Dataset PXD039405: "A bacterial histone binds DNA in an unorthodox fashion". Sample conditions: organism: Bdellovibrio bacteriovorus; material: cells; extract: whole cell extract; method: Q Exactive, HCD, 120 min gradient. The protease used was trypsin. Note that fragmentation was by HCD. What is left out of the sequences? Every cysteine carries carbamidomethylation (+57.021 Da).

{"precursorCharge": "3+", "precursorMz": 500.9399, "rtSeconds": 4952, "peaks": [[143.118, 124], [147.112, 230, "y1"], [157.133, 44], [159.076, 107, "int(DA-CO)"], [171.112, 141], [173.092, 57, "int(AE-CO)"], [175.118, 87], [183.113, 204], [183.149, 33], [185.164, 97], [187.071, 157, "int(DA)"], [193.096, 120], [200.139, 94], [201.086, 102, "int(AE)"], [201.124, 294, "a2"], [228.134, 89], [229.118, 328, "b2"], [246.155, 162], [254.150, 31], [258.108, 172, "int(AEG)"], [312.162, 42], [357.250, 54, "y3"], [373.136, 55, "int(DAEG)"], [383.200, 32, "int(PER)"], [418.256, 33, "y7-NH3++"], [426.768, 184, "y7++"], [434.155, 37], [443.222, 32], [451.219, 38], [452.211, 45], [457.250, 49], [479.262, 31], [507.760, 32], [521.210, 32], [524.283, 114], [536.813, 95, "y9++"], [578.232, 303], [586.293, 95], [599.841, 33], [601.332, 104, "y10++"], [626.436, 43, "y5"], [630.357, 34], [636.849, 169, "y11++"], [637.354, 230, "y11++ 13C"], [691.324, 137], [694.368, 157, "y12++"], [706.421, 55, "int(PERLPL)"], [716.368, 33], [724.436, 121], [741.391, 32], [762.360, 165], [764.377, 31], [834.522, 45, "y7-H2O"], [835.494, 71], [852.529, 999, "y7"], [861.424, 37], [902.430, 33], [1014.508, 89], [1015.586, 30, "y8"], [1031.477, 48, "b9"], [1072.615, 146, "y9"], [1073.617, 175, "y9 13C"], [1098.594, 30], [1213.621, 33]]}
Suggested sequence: LDAEGYPERLPLK, very high, 99%
Elemental formula: C68H109N17O21 | Error: -0.3 ppm | Intensity explained: 58% | Bond coverage: 10 of 12 | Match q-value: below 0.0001 | Residues the ladder does not order: P7-E8, P11-L12